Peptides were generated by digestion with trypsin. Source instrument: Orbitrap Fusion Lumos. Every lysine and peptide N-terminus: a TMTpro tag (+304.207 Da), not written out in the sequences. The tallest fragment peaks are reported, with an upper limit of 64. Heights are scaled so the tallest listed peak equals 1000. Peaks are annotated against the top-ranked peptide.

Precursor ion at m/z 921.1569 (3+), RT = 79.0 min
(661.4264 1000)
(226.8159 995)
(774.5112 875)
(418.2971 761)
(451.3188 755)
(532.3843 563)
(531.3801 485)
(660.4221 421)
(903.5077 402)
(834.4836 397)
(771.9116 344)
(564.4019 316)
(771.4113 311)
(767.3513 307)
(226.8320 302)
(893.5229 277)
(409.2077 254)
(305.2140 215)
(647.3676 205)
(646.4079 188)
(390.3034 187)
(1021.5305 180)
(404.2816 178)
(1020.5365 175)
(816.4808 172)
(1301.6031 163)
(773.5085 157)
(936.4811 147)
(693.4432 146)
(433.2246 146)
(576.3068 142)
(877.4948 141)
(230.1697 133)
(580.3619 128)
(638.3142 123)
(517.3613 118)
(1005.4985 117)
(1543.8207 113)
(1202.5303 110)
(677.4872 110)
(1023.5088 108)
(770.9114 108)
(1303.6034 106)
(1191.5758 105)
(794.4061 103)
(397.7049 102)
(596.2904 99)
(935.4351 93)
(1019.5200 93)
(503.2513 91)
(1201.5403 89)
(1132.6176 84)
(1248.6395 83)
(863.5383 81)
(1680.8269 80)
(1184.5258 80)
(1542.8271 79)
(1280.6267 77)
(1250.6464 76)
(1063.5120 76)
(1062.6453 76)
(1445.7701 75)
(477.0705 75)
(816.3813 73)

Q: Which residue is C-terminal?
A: Lysine (K)

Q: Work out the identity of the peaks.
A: tag ion 305.2140, y1 451.3188, y2 564.4019, b4 647.3676, y3 677.4872, b5 794.4061, b7 936.4811, b8-H2O 1005.4985, b8 1023.5088, y7 1062.6453, b9-H2O 1191.5758, b10 1280.6267

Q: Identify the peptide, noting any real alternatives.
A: DAGVM[Oxidation]AASWAQYQAQDALIK
Probability correct: 99%